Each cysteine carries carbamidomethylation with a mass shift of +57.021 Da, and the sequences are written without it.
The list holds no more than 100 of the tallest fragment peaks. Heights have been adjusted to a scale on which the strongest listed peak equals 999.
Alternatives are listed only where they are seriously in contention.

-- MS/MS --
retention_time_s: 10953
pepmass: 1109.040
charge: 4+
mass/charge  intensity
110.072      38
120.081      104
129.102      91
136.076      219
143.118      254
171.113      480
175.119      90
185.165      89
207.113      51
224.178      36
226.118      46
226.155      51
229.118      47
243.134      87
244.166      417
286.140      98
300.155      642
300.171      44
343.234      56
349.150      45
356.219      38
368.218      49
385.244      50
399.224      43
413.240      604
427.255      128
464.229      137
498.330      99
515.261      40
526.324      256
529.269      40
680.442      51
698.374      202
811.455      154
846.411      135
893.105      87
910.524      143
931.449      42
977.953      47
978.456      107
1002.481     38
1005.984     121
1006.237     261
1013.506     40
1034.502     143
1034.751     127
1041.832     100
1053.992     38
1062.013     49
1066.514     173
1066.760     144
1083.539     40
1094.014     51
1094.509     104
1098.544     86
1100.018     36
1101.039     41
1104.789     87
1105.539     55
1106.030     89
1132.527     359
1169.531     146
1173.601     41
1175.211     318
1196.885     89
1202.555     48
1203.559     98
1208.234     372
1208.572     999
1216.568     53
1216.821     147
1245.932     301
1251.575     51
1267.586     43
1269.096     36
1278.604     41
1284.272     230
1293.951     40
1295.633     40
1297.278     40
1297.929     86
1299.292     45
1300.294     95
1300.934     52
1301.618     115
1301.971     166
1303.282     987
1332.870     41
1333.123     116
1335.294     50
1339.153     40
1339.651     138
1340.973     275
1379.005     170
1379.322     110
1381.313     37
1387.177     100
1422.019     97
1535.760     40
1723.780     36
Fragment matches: 175.119 (y1), 464.229 (y4), 846.411 (y14^2+), 1295.633 (y21^2+), 1339.153 (y22^2+), 893.105 (y22^3+), 931.449 (y23^3+), 1094.509 (y27^3+), 1132.527 (y28^3+), 1175.211 (y29^3+), 1208.234 (y30^3+), 1245.932 (y31^3+), 1284.272 (y32^3+), 1303.282 (y33^3+), 1340.973 (y34^3+), 1066.514 (y36^4+), 171.113 (b2), 300.155 (b3), 413.240 (b4), 526.324 (b5), 698.374 (b7), 811.455 (b8), 910.524 (b9), 143.118 (a2), 385.244 (a4), 498.330 (a5), 1104.789 (parent-NH3^4+), 229.118 (int(VE)), 243.134 (int(EL)), 286.140 (int(LGD)), 356.219 (int(ELL)), 399.224 (int(LLGD)), 529.269 (int(KERD)), 1066.760 (y36^4+ iso1), 1208.572 (y30^3+ iso1)
Possible peptides:
- AVELLGDIVQNCSLEDSQIEKERDVILREMQENDASMR, 90%
Molecular formula: C182H306N54O68S3 | Theoretical neutral mass: 4432.1309 Da | Matched intensity: 60% | Backbone bonds with an ion: 16 of 37 | Protein: Cytochrome b-c1 complex subunit 1, mitochondrial (UQCRC1, P31930) | Residues: 143-180 | Measured neutral mass: 4432.131 Da | Order not shown by the fragments: A1-V2, C12-E15, Q18-D24, V25-D34, A35-M37

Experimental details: The analysed material came from Homo sapiens. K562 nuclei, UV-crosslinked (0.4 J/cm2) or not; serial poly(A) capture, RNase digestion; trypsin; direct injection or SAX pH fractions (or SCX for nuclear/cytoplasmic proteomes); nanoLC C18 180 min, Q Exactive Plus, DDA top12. Experimental condition: strain: K562; material: nuclear fraction; extract: total protein; method: nanoLC-MS/MS Q Exactive Plus, data-dependent. Enzyme used for proteolysis: trypsin. The fragmentation method was HCD.